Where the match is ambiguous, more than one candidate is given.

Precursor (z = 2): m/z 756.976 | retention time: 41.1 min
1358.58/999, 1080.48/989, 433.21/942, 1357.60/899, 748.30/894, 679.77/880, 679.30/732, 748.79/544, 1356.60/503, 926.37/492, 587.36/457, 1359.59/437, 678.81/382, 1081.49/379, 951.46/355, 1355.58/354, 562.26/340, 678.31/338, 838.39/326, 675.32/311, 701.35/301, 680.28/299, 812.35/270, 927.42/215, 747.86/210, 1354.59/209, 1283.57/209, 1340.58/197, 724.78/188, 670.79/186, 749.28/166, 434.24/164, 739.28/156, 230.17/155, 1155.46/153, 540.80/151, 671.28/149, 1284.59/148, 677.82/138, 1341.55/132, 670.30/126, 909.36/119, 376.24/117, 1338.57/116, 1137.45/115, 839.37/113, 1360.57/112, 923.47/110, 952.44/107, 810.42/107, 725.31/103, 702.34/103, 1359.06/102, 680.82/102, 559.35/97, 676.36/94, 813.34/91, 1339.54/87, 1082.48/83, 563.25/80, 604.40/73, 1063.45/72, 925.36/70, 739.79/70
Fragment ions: y1 (376.24), y2 (433.21), y3 (562.26), y4 (675.32), y5 (812.35), y6 (926.37), b1 (587.36), b2 (701.35), b3 (838.39), b4 (951.46), b5 (1080.48), b5^2+ (540.80), b6 (1137.45), y6-NH3 (909.36), b5-NH3 (1063.45), a1 (559.35), a3 (810.42), a4 (923.47), p-H2O^2+ (748.30), y2 iso1 (434.24), y3 iso1 (563.25), y4 iso1 (676.36), b2 iso1 (702.34), y5 iso1 (813.34), b3 iso1 (839.37), y6 iso1 (927.42), b4 iso1 (952.44), b5 iso1 (1081.49)
Peptide matches:
1) [TMT6plex]-K[TMT6plex]NHLEGK[TMT6plex]: 0.99
Modifications: a TMT 6/10/11-plex tag on the N-terminus, a TMT 6/10/11-plex tag on K1 and a TMT 6/10/11-plex tag on K7
Elemental formula: C59[13C]12H120N15[15N]3O17
Explained intensity: 45%
Bonds covered: 6 of 6
Order taken from the database: none

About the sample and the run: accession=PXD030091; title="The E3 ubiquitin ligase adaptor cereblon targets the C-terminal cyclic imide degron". The study's record names Homo sapiens and Bos taurus. Protein digestion was performed with trypsin. Data were collected with CID fragmentation on Orbitrap Fusion Lumos. Fragment tolerance: 0.5 m/z.